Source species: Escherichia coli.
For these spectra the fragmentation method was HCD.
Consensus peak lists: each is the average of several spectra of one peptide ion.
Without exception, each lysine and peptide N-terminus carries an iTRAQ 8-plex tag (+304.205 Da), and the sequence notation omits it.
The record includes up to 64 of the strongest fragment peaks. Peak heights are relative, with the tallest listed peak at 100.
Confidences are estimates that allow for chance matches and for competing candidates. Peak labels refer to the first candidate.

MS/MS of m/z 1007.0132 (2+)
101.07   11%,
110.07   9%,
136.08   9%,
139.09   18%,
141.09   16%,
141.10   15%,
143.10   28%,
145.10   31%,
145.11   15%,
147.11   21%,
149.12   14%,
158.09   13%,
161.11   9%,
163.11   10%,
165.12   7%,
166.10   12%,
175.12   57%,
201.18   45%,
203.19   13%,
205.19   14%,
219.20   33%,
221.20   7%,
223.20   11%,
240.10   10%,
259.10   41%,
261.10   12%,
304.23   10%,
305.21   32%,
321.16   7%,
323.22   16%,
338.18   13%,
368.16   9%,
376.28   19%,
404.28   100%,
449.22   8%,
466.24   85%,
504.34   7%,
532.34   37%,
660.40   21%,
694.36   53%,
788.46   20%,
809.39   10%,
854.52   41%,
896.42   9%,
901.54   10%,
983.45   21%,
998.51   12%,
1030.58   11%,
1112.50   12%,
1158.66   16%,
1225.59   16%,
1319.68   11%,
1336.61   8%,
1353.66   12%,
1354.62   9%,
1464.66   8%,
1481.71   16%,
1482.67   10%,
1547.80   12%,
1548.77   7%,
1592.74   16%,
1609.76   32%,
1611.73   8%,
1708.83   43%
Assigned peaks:
101.07	imm. Q
136.08	imm. Y
158.09	y1-NH3
175.12	y1
305.21	cleaved tag
321.16	y2-NH3
338.18	y2
376.28	a1
404.28	b1
449.22	y3-NH3
466.24	y3
504.34	a2
532.34	b2
660.40	b3
694.36	y5
788.46	b4
809.39	y6
896.42	y7
901.54	b5
983.45	y8
998.51	parent-NH3²⁺
1030.58	b6
1112.50	y9
1225.59	y10
1319.68	b9
1336.61	y11-NH3
1353.66	y11
1464.66	y12-NH3
1481.71	y12
1547.80	b11
1592.74	y13-NH3
1609.76	y13
Putative IDs: {"VQQQLESSDLDQYR": "near certain"}
Modified residues: only the fixed ones; Molecular formula: C78[13C]7H137N24[15N]O31; Calculated mass: 2012.0118 Da; Share of listed intensity explained: 56%; Backbone bonds with an ion: 12 of 13; Protein: ATP-dependent RNA helicase DeaD (deaD, P0A9P6); Protein's organism: Escherichia coli; Residues the ladder does not order: L10-D11